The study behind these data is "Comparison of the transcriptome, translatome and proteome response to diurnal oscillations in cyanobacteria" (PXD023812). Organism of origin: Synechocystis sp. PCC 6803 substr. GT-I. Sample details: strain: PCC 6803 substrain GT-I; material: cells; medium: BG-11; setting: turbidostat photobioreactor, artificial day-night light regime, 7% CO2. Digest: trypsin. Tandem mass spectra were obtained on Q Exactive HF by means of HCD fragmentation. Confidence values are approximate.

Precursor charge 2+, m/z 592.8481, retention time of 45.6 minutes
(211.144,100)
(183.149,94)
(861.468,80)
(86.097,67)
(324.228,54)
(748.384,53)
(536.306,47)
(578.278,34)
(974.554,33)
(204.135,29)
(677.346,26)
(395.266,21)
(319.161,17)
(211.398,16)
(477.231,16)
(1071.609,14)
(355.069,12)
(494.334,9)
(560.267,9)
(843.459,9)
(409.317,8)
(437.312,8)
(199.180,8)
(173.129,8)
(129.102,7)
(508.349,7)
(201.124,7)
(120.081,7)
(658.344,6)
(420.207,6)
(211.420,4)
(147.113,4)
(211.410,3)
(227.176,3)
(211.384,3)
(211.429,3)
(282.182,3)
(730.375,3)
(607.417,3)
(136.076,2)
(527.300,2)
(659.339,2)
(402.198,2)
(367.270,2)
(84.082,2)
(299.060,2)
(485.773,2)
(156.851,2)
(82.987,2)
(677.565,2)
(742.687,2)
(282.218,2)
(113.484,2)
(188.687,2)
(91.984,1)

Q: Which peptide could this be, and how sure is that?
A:
- IPILAVTGTN[+0.9840]GK 99%

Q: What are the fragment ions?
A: b2 211.14, a2 183.15, y9 861.47, immonium L/I 86.10, b3 324.23, y8 748.38, y11 2+ 536.31, y6 578.28, y10 974.55, y2 204.14, y7 677.35, int. PILA 395.27, y3 319.16, y5 477.23, y11 1071.61, int. PILAV 494.33, y6-H2O 560.27, y9-H2O 843.46, a4 409.32, b4 437.31, int. IL-CO 199.18, int. VT-CO 173.13, y1-H2O 129.10, b5 508.35, int. VT 201.12, y4 420.21, y1 147.11, int. IL 227.18, y8-H2O 730.38, b6 607.42, y11-H2O 2+ 527.30, y7-H2O 659.34, y4-H2O 402.20, immonium K-NH3 84.08

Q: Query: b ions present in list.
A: b2, b3, b4, b5 and b6.

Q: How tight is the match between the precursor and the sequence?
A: The theoretical value, m/z 592.8479, yields a relative error of +0.3 ppm.